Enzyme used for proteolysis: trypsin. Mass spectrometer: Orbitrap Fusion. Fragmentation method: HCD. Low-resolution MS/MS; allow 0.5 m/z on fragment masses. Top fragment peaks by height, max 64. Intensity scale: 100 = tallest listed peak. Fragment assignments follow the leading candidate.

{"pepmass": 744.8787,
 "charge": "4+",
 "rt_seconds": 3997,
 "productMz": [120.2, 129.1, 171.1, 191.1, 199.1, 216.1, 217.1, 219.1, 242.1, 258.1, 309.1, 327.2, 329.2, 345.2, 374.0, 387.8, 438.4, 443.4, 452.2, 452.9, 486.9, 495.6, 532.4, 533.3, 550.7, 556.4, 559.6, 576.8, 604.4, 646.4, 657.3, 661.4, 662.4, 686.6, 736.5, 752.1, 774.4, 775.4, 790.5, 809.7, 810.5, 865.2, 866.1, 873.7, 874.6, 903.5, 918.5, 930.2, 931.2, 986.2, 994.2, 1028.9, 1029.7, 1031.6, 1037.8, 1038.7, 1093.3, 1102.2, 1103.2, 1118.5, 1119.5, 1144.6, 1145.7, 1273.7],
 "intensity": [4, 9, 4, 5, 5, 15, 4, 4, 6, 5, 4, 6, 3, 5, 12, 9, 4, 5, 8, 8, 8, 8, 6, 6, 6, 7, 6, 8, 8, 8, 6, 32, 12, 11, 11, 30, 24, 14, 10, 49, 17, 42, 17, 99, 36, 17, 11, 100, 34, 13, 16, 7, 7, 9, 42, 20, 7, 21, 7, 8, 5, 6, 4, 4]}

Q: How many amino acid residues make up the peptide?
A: 26 residues long.

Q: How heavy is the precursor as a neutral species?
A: Evaluating 4 × (m/z − 1.00728) gives 2975.486 Da.

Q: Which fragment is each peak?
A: 216.1 y3++ +RQK, 532.4 y4+ +T, 661.4 y5+ +E, 790.5 y6+ +E, 918.5 y7+ +Q, 1031.6 y8+ +L, 1144.6 y9+ +L, 752.1 y12++ +TQE, 809.7 y13++ +D, 873.7 y14++ +Q, 930.2 y15++ +L, 994.2 y16++ +Q, 1037.8 y17++ +S, 1102.2 y18++ +E, 219.1 b2+ +FA, 533.3 b5+ +KDA, 604.4 b6+ +A, 774.4 b8+ +GL, 387.8 b8++, 903.5 b9+ +E, 452.2 b9++, 1118.5 b11+ +SQ, 129.1 y1-H2O+, 329.2 b3-H2O+, 191.1 a2+, 662.4 y5+ isotope, 775.4 b8+ isotope, 1119.5 b11+ isotope, 1145.7 y9+ isotope

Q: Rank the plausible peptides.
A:
1) FAKDAAGLESQLQDTQELLQEETRQK | confident, 99%

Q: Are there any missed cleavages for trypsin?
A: Cleavage did not occur after K3 and R24; the total is 2.